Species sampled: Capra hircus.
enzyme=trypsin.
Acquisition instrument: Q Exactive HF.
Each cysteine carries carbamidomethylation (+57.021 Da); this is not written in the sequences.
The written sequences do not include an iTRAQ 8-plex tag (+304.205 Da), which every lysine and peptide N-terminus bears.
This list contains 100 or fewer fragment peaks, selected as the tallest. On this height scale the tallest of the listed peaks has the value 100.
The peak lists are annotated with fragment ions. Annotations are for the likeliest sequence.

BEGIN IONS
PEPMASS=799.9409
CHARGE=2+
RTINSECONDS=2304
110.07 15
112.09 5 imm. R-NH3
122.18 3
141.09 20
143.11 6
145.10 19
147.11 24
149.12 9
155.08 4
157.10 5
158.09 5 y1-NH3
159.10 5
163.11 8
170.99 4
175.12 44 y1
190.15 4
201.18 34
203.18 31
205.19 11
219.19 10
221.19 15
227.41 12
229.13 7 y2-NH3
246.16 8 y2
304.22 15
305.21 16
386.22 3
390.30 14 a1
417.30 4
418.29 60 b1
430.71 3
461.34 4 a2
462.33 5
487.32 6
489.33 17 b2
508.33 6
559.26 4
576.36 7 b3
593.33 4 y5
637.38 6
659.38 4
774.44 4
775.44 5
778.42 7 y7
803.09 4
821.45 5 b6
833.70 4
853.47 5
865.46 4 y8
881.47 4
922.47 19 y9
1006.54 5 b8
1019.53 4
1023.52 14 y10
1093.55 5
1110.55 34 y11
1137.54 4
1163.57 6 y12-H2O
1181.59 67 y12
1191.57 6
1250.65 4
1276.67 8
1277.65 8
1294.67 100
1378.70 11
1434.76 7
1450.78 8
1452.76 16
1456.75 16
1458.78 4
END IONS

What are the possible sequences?
LASTGSGQSFLAR
Est. probability: 99%